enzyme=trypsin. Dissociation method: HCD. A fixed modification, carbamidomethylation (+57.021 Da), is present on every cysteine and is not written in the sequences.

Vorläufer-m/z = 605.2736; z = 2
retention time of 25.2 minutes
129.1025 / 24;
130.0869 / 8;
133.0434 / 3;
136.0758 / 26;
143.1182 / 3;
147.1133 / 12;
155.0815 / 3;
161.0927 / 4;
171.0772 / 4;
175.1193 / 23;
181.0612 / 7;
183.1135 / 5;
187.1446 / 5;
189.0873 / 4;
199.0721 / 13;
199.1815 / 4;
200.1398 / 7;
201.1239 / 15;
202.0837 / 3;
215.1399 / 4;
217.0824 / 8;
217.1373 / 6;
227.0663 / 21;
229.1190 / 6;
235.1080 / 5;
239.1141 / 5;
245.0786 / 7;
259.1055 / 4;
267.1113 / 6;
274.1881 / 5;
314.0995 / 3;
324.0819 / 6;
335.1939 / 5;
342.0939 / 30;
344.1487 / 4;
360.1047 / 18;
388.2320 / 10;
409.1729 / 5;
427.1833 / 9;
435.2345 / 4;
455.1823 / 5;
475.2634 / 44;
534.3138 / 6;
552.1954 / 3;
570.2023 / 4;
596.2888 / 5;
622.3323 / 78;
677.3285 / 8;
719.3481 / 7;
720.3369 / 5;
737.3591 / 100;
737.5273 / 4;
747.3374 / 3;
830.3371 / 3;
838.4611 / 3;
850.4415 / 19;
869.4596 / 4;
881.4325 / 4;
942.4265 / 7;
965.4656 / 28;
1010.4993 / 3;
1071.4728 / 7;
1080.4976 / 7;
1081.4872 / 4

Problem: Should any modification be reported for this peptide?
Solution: None.

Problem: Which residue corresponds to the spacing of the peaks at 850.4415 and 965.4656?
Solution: The gap comes to 115.0241. The residue that fits is aspartate (D), residue mass 115.0269.

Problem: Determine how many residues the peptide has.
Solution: Length: 10 residues.

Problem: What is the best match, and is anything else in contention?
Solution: EDDLDFSNVR
Conf.: near certain
Other candidates: none

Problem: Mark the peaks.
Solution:
ion	m/z
y(1)	175.1193
internal DL-CO	201.1239
internal SN	202.0837
a(2)	217.0824
b(2)-H2O	227.0663
internal DL	229.1190
internal FS	235.1080
b(2)	245.0786
y(2)	274.1881
b(3)-H2O	342.0939
internal DDL	344.1487
b(3)	360.1047
y(3)	388.2320
b(4)-H2O	455.1823
y(4)	475.2634
b(5)-H2O	570.2023
y(5)	622.3323
y(6)-H2O	719.3481
y(6)-NH3	720.3369
y(6)	737.3591
y(7)	850.4415
y(8)	965.4656
y(9)	1080.4976

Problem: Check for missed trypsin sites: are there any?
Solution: No site was missed.